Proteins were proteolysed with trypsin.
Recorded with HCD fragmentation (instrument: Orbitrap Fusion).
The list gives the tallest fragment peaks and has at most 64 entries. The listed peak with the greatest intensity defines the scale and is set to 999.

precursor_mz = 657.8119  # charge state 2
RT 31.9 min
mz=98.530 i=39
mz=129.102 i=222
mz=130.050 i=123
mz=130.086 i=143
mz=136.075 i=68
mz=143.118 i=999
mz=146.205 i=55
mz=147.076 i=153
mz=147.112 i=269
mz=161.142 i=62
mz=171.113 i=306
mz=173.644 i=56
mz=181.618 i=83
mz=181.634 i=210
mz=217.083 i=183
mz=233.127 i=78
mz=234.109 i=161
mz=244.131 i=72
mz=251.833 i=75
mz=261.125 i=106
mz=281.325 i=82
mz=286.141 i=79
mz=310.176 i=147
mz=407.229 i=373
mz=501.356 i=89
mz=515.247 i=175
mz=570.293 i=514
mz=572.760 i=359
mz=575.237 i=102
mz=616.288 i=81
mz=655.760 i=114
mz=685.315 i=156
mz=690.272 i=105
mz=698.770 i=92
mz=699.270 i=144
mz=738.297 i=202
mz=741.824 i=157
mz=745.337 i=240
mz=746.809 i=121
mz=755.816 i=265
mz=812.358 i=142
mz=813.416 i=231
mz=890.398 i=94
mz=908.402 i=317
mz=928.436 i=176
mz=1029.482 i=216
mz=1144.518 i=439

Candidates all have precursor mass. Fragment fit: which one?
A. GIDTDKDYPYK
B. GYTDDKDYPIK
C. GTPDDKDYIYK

A = GIDTDKDYPYK. b and y ions matched to peaks: 15 for A, 1 for B and 2 for C.

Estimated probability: 99%
Peaks accounted for: {"143.12": "a2", "570.29": "y4", "1144.52": "y9", "407.23": "y3", "572.76": "y9++", "908.40": "b8", "171.11": "b2", "147.11": "y1", "745.34": "b7", "813.42": "y6", "129.10": "y1-H2O", "1029.48": "y8", "217.08": "internal DT", "928.44": "y7", "515.25": "y8++", "685.32": "y5", "310.18": "y2", "130.09": "y1-NH3", "261.13": "internal YP", "890.40": "b8-H2O", "286.14": "b3", "233.13": "internal YP-CO", "244.13": "internal DK", "136.08": "imm Y"}